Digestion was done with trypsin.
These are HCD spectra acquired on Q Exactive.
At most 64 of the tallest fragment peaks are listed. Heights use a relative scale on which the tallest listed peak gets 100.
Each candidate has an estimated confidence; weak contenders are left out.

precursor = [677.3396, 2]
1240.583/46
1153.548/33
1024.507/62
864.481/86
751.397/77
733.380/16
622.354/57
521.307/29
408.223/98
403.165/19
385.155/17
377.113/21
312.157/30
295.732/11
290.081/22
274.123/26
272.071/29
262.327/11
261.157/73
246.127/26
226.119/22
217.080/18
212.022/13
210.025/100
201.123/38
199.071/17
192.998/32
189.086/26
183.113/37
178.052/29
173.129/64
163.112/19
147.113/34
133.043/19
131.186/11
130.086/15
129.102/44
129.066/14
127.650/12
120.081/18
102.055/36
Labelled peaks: y1 at 147.113; y2 at 261.157; y3 at 408.223; y4 at 521.307; y5 at 622.354; y6 at 751.397; y7 at 864.481; y8 at 1024.507; y9 at 1153.548; y10 at 1240.583; b2 at 201.123; y1-H2O at 129.102; y1-NH3 at 130.086; y6-H2O at 733.380; b2-H2O at 183.113; b3-H2O at 312.157; a2 at 173.129; internal SE-CO at 189.086; internal SE-H2O at 199.071; internal SE at 217.080; internal C[Carbamidomethyl]L-CO at 246.127; internal EC[Carbamidomethyl]-H2O at 272.071; internal C[Carbamidomethyl]L at 274.123; internal EC[Carbamidomethyl] at 290.081; internal SEC[Carbamidomethyl] at 377.113; internal EC[Carbamidomethyl]L-H2O at 385.155; internal EC[Carbamidomethyl]L at 403.165; immonium E at 102.055; immonium F at 120.081; immonium C(cam) at 133.043
Top hit: LSEC[Carbamidomethyl]LETIFNK 0.99
Elemental formula: C59H96N14O20S
Calculated mass: 1352.6646 Da
Explained intensity: 80%
Backbone bonds with an ion: 10 of 10
Observed mass: 1352.665 Da
Order taken from the database: none